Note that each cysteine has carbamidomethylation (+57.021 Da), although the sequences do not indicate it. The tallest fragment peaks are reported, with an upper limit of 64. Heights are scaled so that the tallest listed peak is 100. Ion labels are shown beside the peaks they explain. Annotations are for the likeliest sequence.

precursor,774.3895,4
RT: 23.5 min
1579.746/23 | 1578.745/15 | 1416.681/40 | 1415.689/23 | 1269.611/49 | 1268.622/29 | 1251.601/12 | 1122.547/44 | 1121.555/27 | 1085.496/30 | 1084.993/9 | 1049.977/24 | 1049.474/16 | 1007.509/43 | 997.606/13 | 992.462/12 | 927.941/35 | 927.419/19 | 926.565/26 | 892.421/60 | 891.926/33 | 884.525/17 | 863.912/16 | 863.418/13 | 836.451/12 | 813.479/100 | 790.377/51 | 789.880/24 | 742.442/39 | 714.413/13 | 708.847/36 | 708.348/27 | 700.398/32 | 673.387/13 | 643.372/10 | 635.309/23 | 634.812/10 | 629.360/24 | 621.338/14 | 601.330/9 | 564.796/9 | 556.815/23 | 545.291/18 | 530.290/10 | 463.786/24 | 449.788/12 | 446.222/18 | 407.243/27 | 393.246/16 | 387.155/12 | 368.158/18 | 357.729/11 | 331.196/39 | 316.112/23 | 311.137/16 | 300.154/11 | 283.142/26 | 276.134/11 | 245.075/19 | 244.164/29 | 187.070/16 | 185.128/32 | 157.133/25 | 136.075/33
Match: no confident match

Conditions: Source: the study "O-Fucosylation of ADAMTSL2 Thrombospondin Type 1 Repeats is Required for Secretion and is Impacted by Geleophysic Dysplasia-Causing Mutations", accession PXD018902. The sample originates from Mus musculus. The peptides result from digestion with trypsin. Acquisition: HCD on Q Exactive.